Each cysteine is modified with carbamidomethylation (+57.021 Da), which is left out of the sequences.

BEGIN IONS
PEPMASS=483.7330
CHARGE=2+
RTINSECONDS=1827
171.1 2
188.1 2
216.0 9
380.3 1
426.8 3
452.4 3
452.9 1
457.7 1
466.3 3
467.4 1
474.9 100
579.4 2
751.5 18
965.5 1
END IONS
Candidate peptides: {"NTGDLSTMK": "99%"}
Error: +2.7 ppm
Intensity explained: 94%
Backbone bonds with an ion: 4 of 8
Protein: Phospho-2-dehydro-3-deoxyheptonate aldolase (aroF3, A0A975BA40)
Position in protein: 311-319
Precursor neutral mass: 965.451 Da
Stretches of unproven order: G3-D4, S6-K9
Peaks accounted for: 466.3 is y4 | 579.4 is y5 | 751.5 is y7 | 426.8 is y8++ | 216.0 is b2 | 188.1 is a2 | 474.9 is prec-H2O++ | 467.4 is y4 isotope

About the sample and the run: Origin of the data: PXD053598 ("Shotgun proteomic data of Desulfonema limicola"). The sample comes from Desulfonema limicola str. Jadebusen. Proteins were subjected to digestion with trypsin. Acquired on Bruker Daltonics amaZon series. The fragment scans are low resolution (about ±0.5 m/z).